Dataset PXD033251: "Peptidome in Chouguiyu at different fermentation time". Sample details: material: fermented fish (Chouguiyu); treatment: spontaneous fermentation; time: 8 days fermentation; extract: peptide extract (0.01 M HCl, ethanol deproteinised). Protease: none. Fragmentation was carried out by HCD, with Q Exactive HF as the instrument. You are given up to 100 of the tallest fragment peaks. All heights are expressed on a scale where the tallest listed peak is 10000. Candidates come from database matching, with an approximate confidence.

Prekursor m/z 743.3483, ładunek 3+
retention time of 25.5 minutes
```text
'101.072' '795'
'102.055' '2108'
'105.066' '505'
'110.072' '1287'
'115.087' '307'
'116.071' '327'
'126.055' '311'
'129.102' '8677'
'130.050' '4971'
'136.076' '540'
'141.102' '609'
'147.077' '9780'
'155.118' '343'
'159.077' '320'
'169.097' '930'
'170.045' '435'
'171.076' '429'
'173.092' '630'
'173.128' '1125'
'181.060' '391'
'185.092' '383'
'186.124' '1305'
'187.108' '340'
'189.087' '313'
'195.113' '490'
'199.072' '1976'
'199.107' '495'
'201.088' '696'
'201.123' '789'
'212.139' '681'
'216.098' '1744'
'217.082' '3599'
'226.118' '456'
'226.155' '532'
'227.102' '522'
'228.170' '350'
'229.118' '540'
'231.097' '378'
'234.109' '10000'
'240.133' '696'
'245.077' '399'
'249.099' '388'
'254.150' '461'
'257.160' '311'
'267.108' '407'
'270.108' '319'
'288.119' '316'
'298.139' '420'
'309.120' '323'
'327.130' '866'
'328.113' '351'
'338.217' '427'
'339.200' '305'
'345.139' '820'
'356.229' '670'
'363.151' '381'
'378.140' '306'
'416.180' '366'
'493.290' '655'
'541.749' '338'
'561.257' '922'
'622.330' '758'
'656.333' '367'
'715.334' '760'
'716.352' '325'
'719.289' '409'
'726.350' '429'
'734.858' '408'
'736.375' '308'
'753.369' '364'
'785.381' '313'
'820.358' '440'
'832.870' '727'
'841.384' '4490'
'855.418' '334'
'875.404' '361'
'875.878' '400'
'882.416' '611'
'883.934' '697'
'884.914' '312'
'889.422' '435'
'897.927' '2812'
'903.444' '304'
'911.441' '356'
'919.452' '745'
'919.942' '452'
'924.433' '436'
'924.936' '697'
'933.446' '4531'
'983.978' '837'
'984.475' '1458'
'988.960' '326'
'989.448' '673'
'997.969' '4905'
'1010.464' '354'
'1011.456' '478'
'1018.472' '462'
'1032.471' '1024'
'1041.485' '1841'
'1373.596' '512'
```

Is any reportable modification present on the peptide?
None to report.

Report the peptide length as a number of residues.
Number of residues: 19.

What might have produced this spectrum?
* KVQHEMEEAQERADIAESQ	secure

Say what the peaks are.
101.07 is imm Q, 102.06 is imm E, 110.07 is imm H, 130.05 is y_1-NH3, 147.08 is y_1, 173.09 is internal EA-CO, 201.09 is internal EA, 201.12 is internal DI-CO, 216.10 is y_2-H2O, 217.08 is y_2-NH3, 228.17 is b_2, 229.12 is internal DI, 234.11 is y_2, 249.10 is internal HE-H2O, 267.11 is internal HE, 270.11 is internal AES-H2O, 288.12 is internal AES, 338.22 is b_3-H2O, 339.20 is b_3-NH3, 345.14 is y_3-H2O, 356.23 is b_3, 363.15 is y_3, 416.18 is y_4-H2O, 493.29 is b_4, 541.75 is b_9++, 622.33 is b_5, 715.33 is y_7-H2O, 753.37 is b_6, 832.87 is b_14-NH3++, 841.38 is b_14++, 882.42 is b_7, 897.93 is b_15++, 924.43 is b_16-H2O++, 924.94 is b_16-NH3++, 933.45 is b_16++, 988.96 is b_17-H2O++, 989.45 is b_17-NH3++, 997.97 is b_17++, 1011.46 is b_8, 1018.47 is y_9, 1032.47 is b_18-H2O++, 1041.49 is b_18++

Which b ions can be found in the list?
b2, b3, b4, b5, b6, b7, b8, b9, b14, b15, b16, b17 and b18.

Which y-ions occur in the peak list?
y1, y2, y3 and y9.